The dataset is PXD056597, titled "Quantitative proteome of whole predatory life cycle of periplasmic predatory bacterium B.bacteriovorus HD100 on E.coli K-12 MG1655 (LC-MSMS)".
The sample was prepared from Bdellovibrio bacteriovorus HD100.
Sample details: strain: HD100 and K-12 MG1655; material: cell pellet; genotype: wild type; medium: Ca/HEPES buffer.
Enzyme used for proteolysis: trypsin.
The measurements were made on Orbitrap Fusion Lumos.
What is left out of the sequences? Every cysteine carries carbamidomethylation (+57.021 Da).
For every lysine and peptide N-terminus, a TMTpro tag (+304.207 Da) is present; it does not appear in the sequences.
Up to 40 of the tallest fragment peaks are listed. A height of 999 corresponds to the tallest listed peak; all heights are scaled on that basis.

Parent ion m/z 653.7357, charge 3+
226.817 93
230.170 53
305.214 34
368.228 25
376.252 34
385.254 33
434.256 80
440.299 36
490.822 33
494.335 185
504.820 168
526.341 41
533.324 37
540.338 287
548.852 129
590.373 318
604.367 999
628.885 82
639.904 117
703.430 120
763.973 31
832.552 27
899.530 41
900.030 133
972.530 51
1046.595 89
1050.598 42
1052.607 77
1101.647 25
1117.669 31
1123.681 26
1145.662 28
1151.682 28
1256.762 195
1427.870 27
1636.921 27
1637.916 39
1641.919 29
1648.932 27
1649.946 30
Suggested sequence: EVGIPGDLGKPIR
Confidence: 90%
Mods: only the fixed ones; Formula: C76[13C]14H153N19[15N]4O24; Theoretical neutral mass: 1958.1810 Da; Precursor mass error: +2.2 ppm; Stretches of unproven order: G3-I4, P5-D7, L8-K10, P11-R13
Matched peaks:
tag ion: 305.21
y(3)-NH3: 368.23
y(3): 385.25
b(1): 434.26
y(6)++: 494.34
b(2): 533.32
y(9)++: 628.89
b(4): 703.43
b(7): 972.53
y(9): 1256.76